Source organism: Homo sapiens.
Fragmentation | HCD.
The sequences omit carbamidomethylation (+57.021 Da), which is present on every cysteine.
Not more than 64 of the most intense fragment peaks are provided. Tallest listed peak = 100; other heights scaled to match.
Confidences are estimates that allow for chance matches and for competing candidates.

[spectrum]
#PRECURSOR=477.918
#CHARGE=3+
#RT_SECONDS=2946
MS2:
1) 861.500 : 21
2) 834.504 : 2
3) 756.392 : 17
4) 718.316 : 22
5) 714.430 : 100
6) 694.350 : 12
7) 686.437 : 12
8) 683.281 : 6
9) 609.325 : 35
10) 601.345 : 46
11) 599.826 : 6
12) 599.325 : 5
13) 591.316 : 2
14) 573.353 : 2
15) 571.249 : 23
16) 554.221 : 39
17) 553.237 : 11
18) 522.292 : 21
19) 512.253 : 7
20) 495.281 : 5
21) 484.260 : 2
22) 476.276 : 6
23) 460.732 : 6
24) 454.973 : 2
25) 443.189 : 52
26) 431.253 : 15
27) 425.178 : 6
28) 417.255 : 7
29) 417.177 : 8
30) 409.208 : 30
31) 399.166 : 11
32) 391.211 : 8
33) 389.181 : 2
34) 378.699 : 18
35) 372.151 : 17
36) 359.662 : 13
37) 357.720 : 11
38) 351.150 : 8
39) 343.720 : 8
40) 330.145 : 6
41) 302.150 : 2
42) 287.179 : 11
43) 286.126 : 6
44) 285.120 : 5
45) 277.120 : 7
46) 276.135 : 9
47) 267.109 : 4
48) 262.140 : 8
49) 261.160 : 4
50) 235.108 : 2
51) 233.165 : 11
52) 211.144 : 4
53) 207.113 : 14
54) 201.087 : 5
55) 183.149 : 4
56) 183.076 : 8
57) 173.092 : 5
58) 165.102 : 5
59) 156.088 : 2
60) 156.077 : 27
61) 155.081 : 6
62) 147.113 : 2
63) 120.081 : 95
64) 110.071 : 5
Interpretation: SFRPLLFQASEH (0.99)
Mods: none | Formula: C66H98N18O18 | Explained intensity: 73% | Protein's organism: Homo sapiens | Order taken from the database: S1-F2, P4-L5
Explained peaks: 714.43 = b(6), 120.08 = imm F, 443.19 = y(4), 601.35 = b(5), 554.22 = y(5)-NH3, 156.08 = y(1), 571.25 = y(5), 718.32 = y(6), 861.50 = b(7), 522.29 = b(9)-NH3++, 372.15 = y(3), 431.25 = b(7)++, 207.11 = a(2), 359.66 = y(6)++, 686.44 = a(6), 233.17 = internal-LF-CO, 553.24 = y(5)-H2O, 357.72 = b(6)++, 276.14 = internal-FQ, 351.15 = y(6)-NH3++, 391.21 = b(3), 277.12 = y(5)-H2O++, 286.13 = y(5)++, 599.83 = y(10)++ iso1, 425.18 = y(4)-H2O, 495.28 = b(8)++, 285.12 = y(2), 110.07 = imm H, 599.33 = y(10)++, 261.16 = internal-LF, 267.11 = y(2)-H2O, 211.14 = internal-PL, 183.15 = internal-PL-CO, 235.11 = b(2), 573.35 = a(5)